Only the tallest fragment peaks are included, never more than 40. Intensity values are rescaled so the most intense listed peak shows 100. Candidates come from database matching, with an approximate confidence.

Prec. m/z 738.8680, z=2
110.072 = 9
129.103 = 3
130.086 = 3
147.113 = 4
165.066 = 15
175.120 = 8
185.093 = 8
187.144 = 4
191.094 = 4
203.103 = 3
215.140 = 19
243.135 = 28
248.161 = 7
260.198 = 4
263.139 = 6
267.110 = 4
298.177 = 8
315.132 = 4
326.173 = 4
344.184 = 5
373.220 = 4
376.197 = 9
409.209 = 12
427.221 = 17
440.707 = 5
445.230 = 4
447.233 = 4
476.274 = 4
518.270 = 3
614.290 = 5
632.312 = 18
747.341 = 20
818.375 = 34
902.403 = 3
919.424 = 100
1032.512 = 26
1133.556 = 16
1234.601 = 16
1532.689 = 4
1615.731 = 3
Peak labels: 175.120 y1; 376.197 y3; 447.233 y4; 518.270 y5; 632.312 y6; 747.341 y7; 818.375 y8; 919.424 y9; 1032.512 y10; 1133.556 y11; 1234.601 y12; 243.135 b2; 344.184 b3; 445.230 b4; 902.403 y9-NH3; 326.173 b3-H2O; 427.221 b4-H2O; 215.140 a2; 185.093 int TT-H2O; 203.103 int TT
First choice: LETTITADNAASNR
Chance of being right: 99%
Mods: none | Error: -0.1 ppm | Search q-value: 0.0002 | Protein: L-2,4-diaminobutyric acid acetyltransferase (ectA, A0ABY3ZA28) | Protein positions: 110-123 | Protein's organism: Streptomyces rimosus | Observed mass: 1475.721 Da | Stretches of unproven order: L1-E2, S12-N13

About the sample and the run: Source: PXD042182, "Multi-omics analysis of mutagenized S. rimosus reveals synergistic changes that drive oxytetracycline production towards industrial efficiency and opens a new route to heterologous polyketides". In terms of species, the sample is from Streptomyces rimosus subsp. rimosus. Sample details: material: cells. The protease here was trypsin. Analysis was carried out on Q Exactive HF. Where isotope peaks gave a fragment's charge, it was converted to its singly charged m/z.